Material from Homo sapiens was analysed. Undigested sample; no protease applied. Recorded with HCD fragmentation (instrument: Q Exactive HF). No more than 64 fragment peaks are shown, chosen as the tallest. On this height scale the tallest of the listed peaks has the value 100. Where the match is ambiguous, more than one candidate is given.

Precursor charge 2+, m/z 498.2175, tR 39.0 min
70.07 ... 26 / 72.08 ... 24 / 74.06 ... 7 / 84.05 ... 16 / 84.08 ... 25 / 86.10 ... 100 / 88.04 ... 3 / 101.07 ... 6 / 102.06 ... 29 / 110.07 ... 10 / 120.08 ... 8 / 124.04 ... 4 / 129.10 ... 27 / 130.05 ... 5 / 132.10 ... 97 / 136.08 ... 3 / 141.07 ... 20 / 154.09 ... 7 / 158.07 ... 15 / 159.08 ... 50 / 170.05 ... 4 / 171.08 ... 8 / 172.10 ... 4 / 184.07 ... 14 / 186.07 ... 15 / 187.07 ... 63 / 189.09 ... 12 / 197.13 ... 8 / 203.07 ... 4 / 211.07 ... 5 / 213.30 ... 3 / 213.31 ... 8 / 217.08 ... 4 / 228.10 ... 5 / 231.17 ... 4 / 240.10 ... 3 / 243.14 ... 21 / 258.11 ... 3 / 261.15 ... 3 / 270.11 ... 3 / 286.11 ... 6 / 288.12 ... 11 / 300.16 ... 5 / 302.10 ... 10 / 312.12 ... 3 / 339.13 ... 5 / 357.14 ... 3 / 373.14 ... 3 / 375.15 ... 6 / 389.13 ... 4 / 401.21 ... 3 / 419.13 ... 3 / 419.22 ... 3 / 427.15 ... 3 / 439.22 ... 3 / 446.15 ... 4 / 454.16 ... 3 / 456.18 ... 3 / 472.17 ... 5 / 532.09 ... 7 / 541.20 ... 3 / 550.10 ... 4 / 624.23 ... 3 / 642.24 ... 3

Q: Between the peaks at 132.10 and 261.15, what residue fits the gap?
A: The match is glutamate (E): gap 129.05, residue mass 129.04.

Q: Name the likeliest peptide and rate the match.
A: GEDSTSTGEL [99%]

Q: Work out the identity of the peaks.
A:
m/z 74.06: imm. T
m/z 84.05: imm. E-H2O
m/z 86.10: imm. L/I
m/z 88.04: imm. D
m/z 102.06: imm. E
m/z 132.10: y1
m/z 159.08: a2
m/z 171.08: internal ST-H2O
m/z 187.07: b2
m/z 189.09: internal ST
m/z 203.07: internal DS
m/z 243.14: y2-H2O
m/z 261.15: y2
m/z 270.11: internal TGE-H2O
m/z 288.12: internal TGE
m/z 300.16: y3-H2O
m/z 302.10: b3
m/z 375.15: internal STGE
m/z 389.13: b4
m/z 401.21: y4-H2O
m/z 419.22: y4
m/z 472.17: b5-H2O

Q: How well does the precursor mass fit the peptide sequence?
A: The deviation from the calculated m/z of 498.2118 is +11.4 ppm.